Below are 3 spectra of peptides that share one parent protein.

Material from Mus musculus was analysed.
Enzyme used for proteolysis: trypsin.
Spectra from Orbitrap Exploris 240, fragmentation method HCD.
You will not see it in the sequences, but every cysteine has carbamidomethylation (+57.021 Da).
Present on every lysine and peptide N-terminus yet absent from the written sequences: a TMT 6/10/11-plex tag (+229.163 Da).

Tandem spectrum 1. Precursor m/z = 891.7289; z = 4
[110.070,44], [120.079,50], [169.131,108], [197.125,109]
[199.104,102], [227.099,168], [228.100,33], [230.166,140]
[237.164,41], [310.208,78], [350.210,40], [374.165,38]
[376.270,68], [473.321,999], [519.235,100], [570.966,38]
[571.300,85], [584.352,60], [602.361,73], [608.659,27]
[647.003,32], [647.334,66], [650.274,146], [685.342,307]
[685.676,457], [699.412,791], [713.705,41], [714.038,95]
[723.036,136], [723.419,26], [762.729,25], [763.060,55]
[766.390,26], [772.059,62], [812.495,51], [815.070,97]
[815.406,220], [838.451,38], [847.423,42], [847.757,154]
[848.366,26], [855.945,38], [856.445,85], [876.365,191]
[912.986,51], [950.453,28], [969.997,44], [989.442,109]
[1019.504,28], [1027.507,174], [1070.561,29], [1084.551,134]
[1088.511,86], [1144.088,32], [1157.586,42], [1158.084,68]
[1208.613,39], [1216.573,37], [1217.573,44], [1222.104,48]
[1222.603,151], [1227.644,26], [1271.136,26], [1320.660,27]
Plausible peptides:
1. CEMPELVQHKLDDIFEPVLIPEPK 99%
Interpreted peaks: 110.070 = H immonium; 120.079 = F immonium; 169.131 = internal PV-CO; 197.125 = internal PV; 199.104 = internal PE-CO; 227.099 = internal PE; 228.100 = internal PE M+1; 230.166 = whole tag; 237.164 = y2++; 310.208 = internal PVL; 350.210 = y4++; 374.165 = internal FEP; 376.270 = y1+; 473.321 = y2+; 519.235 = b2+; 570.966 = b10+++; 584.352 = y3-H2O+; 602.361 = y3+; 608.659 = b11+++; 647.003 = b12+++; 647.334 = b12+++ M+1; 650.274 = b3+; 685.342 = b13+++; 685.676 = b13+++ M+1; 699.412 = y4+; 723.036 = b14+++; 723.419 = internal HKLD; 772.059 = b15+++; 812.495 = y5+; 815.070 = b16+++; 815.406 = b16+++ M+1; 847.423 = b17+++; 848.366 = a5+; 855.945 = b10++; 876.365 = b5+; 969.997 = b12++; 989.442 = b6+; 1027.507 = b13++; 1088.511 = b7+; 1157.586 = b15++; 1158.084 = b15++ M+1; 1216.573 = b8+; 1217.573 = b8+ M+1; 1222.104 = b16++

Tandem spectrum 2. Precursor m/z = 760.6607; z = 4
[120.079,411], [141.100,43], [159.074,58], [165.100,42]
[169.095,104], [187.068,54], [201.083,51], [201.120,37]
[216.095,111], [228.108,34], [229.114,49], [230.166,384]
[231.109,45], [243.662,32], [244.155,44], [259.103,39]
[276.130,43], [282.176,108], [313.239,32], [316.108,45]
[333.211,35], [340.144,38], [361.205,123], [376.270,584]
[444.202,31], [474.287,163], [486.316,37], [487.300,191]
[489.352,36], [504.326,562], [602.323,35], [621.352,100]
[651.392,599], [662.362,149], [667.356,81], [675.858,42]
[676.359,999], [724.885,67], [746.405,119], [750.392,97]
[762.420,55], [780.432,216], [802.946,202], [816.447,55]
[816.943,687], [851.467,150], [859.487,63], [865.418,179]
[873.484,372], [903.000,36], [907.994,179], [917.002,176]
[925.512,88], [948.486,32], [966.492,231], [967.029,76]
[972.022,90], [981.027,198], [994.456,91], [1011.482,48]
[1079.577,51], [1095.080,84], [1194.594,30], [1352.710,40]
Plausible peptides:
1. MIFEDEKPALLSQIDAEFQK 99%
Interpreted peaks: 120.079 = F immonium; 141.100 = internal PA-CO; 159.074 = internal DA-CO; 169.095 = internal PA; 187.068 = internal DA; 201.083 = internal AE; 201.120 = internal LS; 216.095 = internal SQ; 229.114 = internal ID; 230.166 = whole tag; 244.155 = y2-NH3++; 276.130 = internal FQ; 282.176 = internal PAL; 316.108 = internal DAE; 333.211 = a1+; 361.205 = b1+; 376.270 = y1+; 444.202 = internal SQID; 474.287 = b2+; 486.316 = y2-H2O+; 487.300 = y2-NH3+; 504.326 = y2+; 602.323 = internal DEK; 621.352 = b3+; 651.392 = y3+; 667.356 = b7-H2O++; 676.359 = b7++; 724.885 = b8++; 750.392 = b4+; 762.420 = y4-H2O+; 780.432 = y4+; 816.943 = b10++; 851.467 = y5+; 865.418 = b5+; 873.484 = b11++; 907.994 = b12-H2O++; 917.002 = b12++; 948.486 = y6-H2O+; 966.492 = y6+; 972.022 = b13-H2O++; 981.027 = b13++; 994.456 = b6+; 1079.577 = y7+; 1095.080 = b15++

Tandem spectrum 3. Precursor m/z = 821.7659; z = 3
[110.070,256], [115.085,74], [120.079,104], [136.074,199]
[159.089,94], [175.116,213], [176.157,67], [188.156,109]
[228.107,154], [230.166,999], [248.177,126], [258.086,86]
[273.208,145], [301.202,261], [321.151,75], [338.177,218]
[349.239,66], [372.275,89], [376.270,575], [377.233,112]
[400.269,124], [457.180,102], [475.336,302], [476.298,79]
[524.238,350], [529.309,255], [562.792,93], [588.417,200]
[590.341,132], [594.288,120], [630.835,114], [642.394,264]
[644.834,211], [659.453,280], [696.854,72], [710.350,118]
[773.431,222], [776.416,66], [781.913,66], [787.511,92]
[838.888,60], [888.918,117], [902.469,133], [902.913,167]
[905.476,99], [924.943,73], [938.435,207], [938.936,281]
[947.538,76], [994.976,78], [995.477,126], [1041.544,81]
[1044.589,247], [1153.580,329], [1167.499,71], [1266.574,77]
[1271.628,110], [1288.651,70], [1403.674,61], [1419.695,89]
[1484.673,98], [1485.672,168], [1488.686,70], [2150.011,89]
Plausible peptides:
1. AVELMERTEMPCQALVK 99%
Interpreted peaks: 230.166 = whole tag; 258.086 = internal PC; 273.208 = a1+; 301.202 = b1+; 372.275 = a2+; 376.270 = y1+; 400.269 = b2+; 457.180 = internal PCQA; 475.336 = y2+; 529.309 = b3+; 588.417 = y3+; 642.394 = b4+; 644.834 = b9++; 659.453 = y4+; 710.350 = b10++; 773.431 = b5+; 787.511 = y5+; 838.888 = b12++; 902.469 = b6+; 902.913 = b13++; 938.435 = b14++; 938.936 = b14++ M+1; 947.538 = y6+; 994.976 = b15++; 995.477 = b15++ M+1; 1041.544 = b7-NH3+; 1044.589 = y7+; 1271.628 = b9-NH3+; 1288.651 = b9+; 1419.695 = b10+

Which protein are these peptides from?
Cytoskeleton-associated protein 5 (Ckap5, A2AGT5).